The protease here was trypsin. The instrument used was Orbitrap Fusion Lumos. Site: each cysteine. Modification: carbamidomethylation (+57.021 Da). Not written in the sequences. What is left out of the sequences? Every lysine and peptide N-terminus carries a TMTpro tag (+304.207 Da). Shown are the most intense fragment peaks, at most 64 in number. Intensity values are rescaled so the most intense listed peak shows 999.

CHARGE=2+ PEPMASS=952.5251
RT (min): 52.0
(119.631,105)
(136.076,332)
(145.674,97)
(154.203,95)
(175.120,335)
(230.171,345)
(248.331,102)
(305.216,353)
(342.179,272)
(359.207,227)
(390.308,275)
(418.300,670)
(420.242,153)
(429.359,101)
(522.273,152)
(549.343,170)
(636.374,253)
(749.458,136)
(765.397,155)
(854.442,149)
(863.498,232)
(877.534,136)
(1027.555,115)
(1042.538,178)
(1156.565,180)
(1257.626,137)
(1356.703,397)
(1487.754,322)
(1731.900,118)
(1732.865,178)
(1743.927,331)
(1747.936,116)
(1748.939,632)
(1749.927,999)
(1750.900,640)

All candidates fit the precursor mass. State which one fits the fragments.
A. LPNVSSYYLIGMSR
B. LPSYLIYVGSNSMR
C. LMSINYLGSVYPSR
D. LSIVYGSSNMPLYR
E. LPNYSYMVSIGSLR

Select C (LMSINYLGSVYPSR). Ion types: b and y; matched: 2 for A, 2 for B, 9 for C, 3 for D and 3 for E.

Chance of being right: 0.99
Ions assigned: 175.120 y1, 359.207 y3, 522.273 y4, 765.397 y7, 418.300 b1, 549.343 b2, 636.374 b3, 749.458 b4, 863.498 b5, 342.179 y3-17, 390.308 a1, 136.076 imm. Y, 305.216 intact tag